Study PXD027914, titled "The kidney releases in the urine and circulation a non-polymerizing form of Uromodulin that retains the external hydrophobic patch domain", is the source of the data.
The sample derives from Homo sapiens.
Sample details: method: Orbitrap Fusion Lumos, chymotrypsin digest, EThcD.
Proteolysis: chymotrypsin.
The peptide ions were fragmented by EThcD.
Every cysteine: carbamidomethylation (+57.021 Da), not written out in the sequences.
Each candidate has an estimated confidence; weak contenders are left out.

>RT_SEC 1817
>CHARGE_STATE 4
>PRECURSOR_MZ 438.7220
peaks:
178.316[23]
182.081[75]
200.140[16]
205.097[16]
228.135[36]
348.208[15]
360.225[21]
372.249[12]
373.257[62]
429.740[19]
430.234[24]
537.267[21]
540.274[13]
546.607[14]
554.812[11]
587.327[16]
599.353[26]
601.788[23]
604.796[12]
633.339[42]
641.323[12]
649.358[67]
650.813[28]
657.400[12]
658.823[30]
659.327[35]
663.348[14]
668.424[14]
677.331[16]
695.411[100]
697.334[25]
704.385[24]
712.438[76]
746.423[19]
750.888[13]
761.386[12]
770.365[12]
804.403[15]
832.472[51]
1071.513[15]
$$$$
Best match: VDKYPKEDSEIRCL [0.90]
Mods: only the fixed ones; Chemical formula: C75H122N20O26S; Monoisotopic mass: 1750.8560 Da; Mass error: +1.7 ppm; Intensity explained: 8%; Bonds covered: 4 of 13; Source protein: Ketohexokinase (KHK, P50053); Position in protein: 20-33; Species: Homo sapiens; Precursor neutral mass: 1750.859 Da; Residues the ladder does not order: V1-K3, Y4-S9, I11-C13
Annotation: 360.225 [c3] | 540.274 [c9(2+)] | 546.607 [c13(3+)] | 604.796 [c10(2+)] | 697.334 [z11(2+)]